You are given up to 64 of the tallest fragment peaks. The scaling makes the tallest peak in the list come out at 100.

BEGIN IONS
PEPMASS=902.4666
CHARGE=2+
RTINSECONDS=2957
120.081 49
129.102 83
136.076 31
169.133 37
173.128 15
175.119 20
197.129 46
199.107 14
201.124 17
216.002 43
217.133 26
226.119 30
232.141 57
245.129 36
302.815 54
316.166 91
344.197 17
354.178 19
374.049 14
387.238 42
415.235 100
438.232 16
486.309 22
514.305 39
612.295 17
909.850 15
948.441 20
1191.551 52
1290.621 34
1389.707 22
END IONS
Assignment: VPFAVVGANTEVTTADGR (prob. 0.90)
Modified residues: none
Bonds covered: 6 of 17
Neutral mass: 1802.919 Da
Order not shown by the fragments: V1-P2, V6-D16
Fragment matches:
| m/z | ion |
|---|---|
| 175.12 | y1 |
| 232.14 | y2 |
| 1290.62 | y13 |
| 1389.71 | y14 |
| 197.13 | b2 |
| 344.20 | b3 |
| 415.24 | b4 |
| 514.31 | b5 |
| 169.13 | a2 |
| 387.24 | a4 |
| 486.31 | a5 |
| 173.13 | int(VT-CO) |
| 201.12 | int(VT) |
| 217.13 | int(PF-CO) |
| 245.13 | int(PF) |
| 316.17 | int(PFA) |
| 120.08 | immonium F |

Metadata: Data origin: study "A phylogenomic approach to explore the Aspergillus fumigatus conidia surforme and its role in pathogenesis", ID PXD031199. Conditions of this sample: material: conidial surface peptides (trypsin shaving); medium: potato dextrose agar. Digestion enzyme: trypsin. Measured on Q Exactive HF.